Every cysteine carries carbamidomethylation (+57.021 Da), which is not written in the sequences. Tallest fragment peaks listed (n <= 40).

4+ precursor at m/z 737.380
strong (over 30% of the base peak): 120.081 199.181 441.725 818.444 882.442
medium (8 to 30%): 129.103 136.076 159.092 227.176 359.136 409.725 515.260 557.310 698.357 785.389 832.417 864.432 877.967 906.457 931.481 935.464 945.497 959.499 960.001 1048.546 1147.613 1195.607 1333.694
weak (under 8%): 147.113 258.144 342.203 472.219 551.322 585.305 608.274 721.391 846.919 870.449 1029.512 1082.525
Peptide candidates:
  LLDGWWVIRKDDVTGYFPSM[+15.9949]YLQK (strong)
Monoisotopic mass: 2945.4786 Da | Share of listed intensity explained: 83% | Cleavages seen: 11 of 23 | Observed mass: 2945.491 Da
Identified fragments: imm. F at 120.08 | y1-H2O at 129.10 | imm. Y at 136.08 | y1 at 147.11 | imm. W at 159.09 | a2 at 199.18 | b2 at 227.18 | y2-NH3 at 258.14 | b3 at 342.20 | int. DGW at 359.14 | y7-CH4SO^2+ at 409.73 | y7^2+ at 441.73 | int. LDGW at 472.22 | y8^2+ at 515.26 | y4 at 551.32 | a5 at 557.31 | b5 at 585.31 | int. PSM[+15.9949]YL at 608.27 | y5 at 698.36 | y6-CH4SO at 721.39 | y6 at 785.39 | y7-CH4SO at 818.44 | y7-H2O at 864.43 | b7 at 870.45 | b15^2+ at 877.97 | y7 at 882.44 | b16^2+ at 959.50 | b16^2+ iso1 at 960.00 | y8 at 1029.51

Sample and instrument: Biological source: Homo sapiens. The proteins were cleaved with trypsin. Fragmentation used: HCD.